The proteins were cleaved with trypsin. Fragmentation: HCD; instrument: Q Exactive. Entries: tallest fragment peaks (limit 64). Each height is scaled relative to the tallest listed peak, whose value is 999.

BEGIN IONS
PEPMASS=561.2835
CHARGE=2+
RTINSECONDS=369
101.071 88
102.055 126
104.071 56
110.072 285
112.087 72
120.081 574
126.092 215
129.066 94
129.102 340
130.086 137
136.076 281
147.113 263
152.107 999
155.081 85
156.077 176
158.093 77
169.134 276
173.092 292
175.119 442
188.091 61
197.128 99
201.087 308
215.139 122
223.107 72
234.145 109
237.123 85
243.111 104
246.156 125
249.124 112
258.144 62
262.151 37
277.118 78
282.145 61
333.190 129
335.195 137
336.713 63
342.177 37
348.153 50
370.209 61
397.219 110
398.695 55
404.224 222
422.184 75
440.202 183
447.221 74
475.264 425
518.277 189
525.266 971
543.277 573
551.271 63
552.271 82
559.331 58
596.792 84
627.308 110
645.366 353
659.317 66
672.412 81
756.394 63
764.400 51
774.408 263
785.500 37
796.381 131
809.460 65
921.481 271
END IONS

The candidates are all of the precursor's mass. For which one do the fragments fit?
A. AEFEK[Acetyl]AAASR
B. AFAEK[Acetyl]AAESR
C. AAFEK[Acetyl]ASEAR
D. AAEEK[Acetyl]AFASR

A
Matched b and y ions by option: 10 for A, 2 for B, 2 for C and 3 for D.

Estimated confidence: 90%
What each peak is:
  102.055 immonium E
  112.087 immonium R-NH3
  120.081 immonium F
  126.092 immonium K(ac)-NH3
  158.093 y1-NH3+
  173.092 a2+
  175.119 y1+
  201.087 b2+
  262.151 y2+
  333.190 y3+
  348.153 b3+
  404.224 y4+
  447.221 internal FEK[Acetyl]
  475.264 y5+
  552.271 precursor-H2O++
  645.366 y6+
  756.394 y7-H2O+
  774.408 y7+
  921.481 y8+